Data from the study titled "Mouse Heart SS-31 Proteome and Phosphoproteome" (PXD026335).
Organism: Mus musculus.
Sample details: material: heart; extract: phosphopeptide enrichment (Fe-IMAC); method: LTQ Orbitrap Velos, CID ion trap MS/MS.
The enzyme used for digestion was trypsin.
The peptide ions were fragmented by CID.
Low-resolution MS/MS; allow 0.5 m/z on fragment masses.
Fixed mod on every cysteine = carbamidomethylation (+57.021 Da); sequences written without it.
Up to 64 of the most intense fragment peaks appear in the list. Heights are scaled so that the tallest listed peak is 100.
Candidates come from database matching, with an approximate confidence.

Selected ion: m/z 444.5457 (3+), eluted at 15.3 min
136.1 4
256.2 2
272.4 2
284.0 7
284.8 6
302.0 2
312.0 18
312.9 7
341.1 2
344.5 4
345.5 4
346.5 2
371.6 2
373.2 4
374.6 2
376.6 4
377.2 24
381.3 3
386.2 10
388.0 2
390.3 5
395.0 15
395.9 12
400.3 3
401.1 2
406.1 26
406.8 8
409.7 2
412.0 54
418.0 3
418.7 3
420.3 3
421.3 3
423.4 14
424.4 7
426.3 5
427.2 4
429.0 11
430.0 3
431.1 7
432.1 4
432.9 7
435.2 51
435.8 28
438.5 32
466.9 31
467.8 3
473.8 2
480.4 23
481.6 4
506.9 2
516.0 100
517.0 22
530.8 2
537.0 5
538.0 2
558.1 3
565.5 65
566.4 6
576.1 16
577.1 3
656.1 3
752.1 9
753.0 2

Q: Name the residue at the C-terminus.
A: Arginine (R)

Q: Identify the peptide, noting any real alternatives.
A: DSVALRHS[+79.9663]NPR
Certainty: 0.99

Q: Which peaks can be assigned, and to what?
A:
| m/z | ion |
|---|---|
| 386.2 | y3 |
| 480.4 | y7++ |
| 516.0 | y8++ |
| 565.5 | y9++ |
| 377.2 | y9+++ |
| 302.0 | b3 |
| 373.2 | b4 |
| 466.9 | y8-H3PO4++ |
| 412.0 | parent-H3PO4+++ |
| 438.5 | parent-H2O+++ |

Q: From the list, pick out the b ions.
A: b3 and b4.

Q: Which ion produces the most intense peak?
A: m/z: 516.0 | Ion: y8++ | Description: the last 8 residues (ALRHSNPR), charge 2+

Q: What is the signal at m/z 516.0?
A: m/z 516.0 is identified as y8++, representing the last 8 residues (ALRHSNPR), charge 2+.